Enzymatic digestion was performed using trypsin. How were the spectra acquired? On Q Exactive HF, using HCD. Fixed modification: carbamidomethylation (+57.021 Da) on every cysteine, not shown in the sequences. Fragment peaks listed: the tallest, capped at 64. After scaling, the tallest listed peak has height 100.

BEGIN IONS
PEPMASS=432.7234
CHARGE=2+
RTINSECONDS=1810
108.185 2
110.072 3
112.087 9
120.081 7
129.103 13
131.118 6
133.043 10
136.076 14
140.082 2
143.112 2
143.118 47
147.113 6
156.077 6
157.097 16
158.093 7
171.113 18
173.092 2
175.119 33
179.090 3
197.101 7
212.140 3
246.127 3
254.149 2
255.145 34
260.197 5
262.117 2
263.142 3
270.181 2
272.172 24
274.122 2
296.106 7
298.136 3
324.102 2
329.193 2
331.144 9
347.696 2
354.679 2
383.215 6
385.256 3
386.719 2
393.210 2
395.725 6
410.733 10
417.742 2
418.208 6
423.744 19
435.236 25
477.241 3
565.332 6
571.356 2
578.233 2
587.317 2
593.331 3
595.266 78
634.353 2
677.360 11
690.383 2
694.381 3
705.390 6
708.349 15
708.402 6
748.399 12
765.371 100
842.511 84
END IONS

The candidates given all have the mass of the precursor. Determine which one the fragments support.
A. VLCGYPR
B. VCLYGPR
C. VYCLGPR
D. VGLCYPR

Candidate D.

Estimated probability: 99%
Peak labels: 175.119 -> y(1)+; 272.172 -> y(2)+; 435.236 -> y(3)+; 595.266 -> y(4)+; 298.136 -> y(4)++; 708.349 -> y(5)+; 354.679 -> y(5)++; 765.371 -> y(6)+; 157.097 -> b(2)+; 270.181 -> b(3)+; 158.093 -> y(1)-NH3+; 255.145 -> y(2)-NH3+; 418.208 -> y(3)-NH3+; 578.233 -> y(4)-NH3+; 129.103 -> a(2)+; 143.118 -> internal GL-CO; 171.113 -> internal GL; 246.127 -> internal LC-CO; 274.122 -> internal LC; 296.106 -> internal CY-CO; 324.102 -> internal CY; 331.144 -> internal GLC; 112.087 -> imm. R-NH3; 133.043 -> imm. C(cam); 136.076 -> imm. Y